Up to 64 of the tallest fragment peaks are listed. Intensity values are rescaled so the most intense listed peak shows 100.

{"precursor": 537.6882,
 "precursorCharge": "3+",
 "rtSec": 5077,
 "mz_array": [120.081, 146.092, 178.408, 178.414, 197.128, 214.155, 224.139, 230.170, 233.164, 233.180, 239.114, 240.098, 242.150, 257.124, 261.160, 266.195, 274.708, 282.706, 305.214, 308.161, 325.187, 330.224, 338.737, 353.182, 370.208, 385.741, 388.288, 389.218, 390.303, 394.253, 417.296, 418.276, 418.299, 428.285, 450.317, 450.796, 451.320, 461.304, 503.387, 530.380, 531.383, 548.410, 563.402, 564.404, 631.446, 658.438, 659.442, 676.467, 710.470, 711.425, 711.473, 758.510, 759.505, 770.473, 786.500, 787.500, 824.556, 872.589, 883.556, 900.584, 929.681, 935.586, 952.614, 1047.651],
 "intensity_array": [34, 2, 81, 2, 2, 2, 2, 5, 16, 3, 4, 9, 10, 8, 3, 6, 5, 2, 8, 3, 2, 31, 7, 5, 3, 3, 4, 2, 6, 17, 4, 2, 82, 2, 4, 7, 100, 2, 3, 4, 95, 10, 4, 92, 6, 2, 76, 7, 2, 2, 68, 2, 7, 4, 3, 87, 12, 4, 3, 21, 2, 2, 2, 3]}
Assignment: [TMTpro]-LLQQLFLK[TMTpro]
Estimated probability: 0.99
Modifications: a TMTpro tag on the N-terminus and a TMTpro tag on K8
Molecular formula: C65[13C]14H133N13[15N]4O17
Precursor mass error: +0.7 ppm
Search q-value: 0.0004
Protein: BRCA2 and CDKN1A-interacting protein (BCCIP, Q9P287)
Organism: Homo sapiens
Measured neutral mass: 1610.043 Da
Order not fixed by the main ion series: none
Fragment ions: {"451.320": "y1", "531.383": "b2", "564.404": "y2", "787.500": "b4", "418.299": "b1", "659.442": "b3", "711.473": "y3", "120.081": "imm(F)", "900.584": "b5", "233.164": "LF-CO internal", "824.556": "y4", "242.150": "LQ internal", "305.214": "intact tag", "257.124": "QQ internal", "759.505": "a4", "390.303": "a1", "631.446": "a3", "770.473": "b4-NH3", "872.589": "a5", "1047.651": "b6", "261.160": "LF internal", "370.208": "LQQ internal", "883.556": "b5-NH3", "503.387": "a2", "214.155": "LQ-CO internal", "282.706": "y2++", "389.218": "QLF internal", "935.586": "y5-NH3", "952.614": "y5"}

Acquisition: Organism of origin: Homo sapiens. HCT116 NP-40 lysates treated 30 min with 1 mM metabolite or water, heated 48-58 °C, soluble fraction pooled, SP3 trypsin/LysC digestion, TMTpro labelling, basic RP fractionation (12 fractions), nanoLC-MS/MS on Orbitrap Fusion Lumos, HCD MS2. Experimental condition: strain: HCT116; material: cell lysate; extract: soluble fraction after 48-58 °C heat gradient; multiplexed treatments: water control, O-acetyl-ADP-ribose, ADP-ribose, nicotinamide, NAD, AMP (1 mM each). Proteins were digested with trypsin. Setup: Orbitrap Fusion Lumos, HCD.